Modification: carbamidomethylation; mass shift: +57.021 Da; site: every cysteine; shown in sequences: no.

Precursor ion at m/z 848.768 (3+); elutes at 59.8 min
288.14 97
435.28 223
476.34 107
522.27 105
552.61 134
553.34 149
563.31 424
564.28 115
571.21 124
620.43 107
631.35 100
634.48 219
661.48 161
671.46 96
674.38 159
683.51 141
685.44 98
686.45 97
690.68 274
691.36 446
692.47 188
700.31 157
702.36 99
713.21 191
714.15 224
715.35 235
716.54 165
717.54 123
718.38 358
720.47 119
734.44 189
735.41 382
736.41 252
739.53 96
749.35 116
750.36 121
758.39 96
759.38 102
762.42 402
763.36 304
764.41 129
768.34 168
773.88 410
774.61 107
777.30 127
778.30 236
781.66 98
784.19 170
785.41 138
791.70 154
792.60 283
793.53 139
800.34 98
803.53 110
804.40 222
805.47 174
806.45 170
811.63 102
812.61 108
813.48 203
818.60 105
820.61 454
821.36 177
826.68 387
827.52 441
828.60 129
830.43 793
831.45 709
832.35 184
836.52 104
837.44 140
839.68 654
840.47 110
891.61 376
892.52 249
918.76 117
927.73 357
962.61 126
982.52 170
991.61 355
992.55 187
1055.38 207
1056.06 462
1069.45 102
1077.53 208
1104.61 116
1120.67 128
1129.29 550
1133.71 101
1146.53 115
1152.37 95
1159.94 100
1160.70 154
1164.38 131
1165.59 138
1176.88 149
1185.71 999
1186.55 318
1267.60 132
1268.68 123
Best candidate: HWEGPISLALYLSDAEAQQFLR (99%)
Modifications: none | Molecular formula: C117H174N30O34 | Theoretical neutral mass: 2543.2809 Da | Measured neutral mass: 2543.282 Da | Order not shown by the fragments: H1-A9, L12-S13
Peak annotations: b21 2+ (1185.71), b20 2+ (1129.29), y5 (691.36), b15 2+ (827.52), y4 (563.31), y6 (762.42), y7 (891.61), b17 2+ (927.73), b18 2+ (991.61), y7 iso1 (892.52), y3 (435.28), b11 2+ (634.48), y9 (1077.53), b13 2+ (734.44), y5 iso1 (692.47), y5-NH3 (674.38), b11 (1267.60), y13 2+ (777.30), y8 (962.61), b11 iso1 (1268.68), b10 (1104.61), y10-H2O (1146.53), y4 iso1 (564.28), b6-H2O (702.36), y2 (288.14)

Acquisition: Sample conditions: run type: standard; material: synthetic tryptic peptide pool. The peptide ions were fragmented by CID; the mass spectrometer was Orbitrap Fusion ETD. MS2 resolution: low (0.5 m/z tolerance). No biological sample was used; the peptides were synthesised.